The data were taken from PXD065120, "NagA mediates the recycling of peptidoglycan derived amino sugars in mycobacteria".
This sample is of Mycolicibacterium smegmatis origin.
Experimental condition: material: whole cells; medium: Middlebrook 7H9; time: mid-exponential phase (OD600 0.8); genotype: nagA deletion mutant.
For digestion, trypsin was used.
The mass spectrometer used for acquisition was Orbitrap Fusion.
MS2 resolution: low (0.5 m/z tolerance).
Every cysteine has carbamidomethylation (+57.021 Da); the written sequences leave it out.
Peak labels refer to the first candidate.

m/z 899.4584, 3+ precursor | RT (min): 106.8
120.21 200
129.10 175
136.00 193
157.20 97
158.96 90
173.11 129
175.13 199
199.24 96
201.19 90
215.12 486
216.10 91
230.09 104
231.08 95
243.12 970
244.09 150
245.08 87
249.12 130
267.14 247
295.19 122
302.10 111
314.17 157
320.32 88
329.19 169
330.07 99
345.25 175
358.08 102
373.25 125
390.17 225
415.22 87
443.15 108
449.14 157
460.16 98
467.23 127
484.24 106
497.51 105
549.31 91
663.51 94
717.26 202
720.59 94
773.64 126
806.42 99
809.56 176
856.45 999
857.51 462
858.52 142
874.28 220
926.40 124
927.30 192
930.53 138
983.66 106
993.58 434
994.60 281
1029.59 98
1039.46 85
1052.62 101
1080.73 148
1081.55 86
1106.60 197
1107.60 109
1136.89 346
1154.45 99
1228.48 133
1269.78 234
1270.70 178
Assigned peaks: 175.13 is y1, 373.25 is y3, 856.45 is y8, 993.58 is y9, 497.51 is y9 2+, 1106.60 is y10, 1269.78 is y11, 773.64 is y13 2+, 1080.73 is y19 2+, 243.12 is b2, 390.17 is b3, 215.12 is a2, 120.21 is immonium F, 136.00 is immonium Y, 857.51 is y8 13C, 1107.60 is y10 13C, 1270.70 is y11 13C
ID: IEFFGDEIEALYYLHPLTGDVVR [99%]
Theoretical neutral mass: 2695.3534 Da
Cleavages seen: 10 of 22
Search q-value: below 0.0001
Protein match: UvrABC system protein B (uvrB, A0QYX0)
Protein positions: 253-275
Precursor neutral mass: 2695.353 Da